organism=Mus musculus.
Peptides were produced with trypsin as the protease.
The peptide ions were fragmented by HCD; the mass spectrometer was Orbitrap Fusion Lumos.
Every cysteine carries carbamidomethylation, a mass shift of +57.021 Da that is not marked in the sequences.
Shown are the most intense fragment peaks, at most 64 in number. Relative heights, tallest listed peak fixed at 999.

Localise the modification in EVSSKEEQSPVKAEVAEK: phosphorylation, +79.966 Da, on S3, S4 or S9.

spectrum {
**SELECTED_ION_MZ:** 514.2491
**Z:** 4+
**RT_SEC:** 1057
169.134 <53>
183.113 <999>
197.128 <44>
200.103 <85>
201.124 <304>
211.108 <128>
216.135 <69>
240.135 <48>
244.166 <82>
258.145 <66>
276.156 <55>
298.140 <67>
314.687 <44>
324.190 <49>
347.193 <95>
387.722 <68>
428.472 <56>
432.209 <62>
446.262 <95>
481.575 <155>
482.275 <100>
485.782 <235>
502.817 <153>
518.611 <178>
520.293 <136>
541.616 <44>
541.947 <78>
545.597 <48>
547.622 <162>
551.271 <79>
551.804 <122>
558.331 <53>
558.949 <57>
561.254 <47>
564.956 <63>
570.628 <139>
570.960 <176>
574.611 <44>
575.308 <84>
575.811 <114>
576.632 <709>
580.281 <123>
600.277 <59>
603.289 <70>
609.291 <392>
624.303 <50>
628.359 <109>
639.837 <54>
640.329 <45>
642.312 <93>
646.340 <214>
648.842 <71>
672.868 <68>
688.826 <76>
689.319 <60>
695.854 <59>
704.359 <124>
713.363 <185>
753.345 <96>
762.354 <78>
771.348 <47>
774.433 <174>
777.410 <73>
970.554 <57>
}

It sits on S9: EVSSKEEQS[Phospho]PVKAEVAEK. S9 accounts for y14+++ at 551.271 and y13++ at 762.354, which S4 cannot do. S9, not S3, is consistent with y14+++ at 551.271, y15+++ at 580.281 and y13++ at 762.354.

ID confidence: 99%
Assignments:
169.134: internal PV-CO
197.128: internal PV
201.124: a2+
211.108: b2-H2O+
216.135: internal SK
258.145: y2-H2O+
276.156: y2+
298.140: b3-H2O+
324.190: y9+++
347.193: y3+
387.722: y7++
432.209: internal SSKE
446.262: y4+
485.782: y9++
520.293: y10-H3PO4++
551.271: y14+++
575.308: y5+
580.281: y15+++
609.291: y16+++
624.303: y11-H2O++
642.312: y17+++
646.340: y6+
648.842: y12-H3PO4++
688.826: y12-H2O++
689.319: y12-NH3++
713.363: y13-H3PO4++
753.345: y13-H2O++
762.354: y13++
771.348: b7-H2O+
774.433: y7+
777.410: y14-H3PO4++
970.554: y9+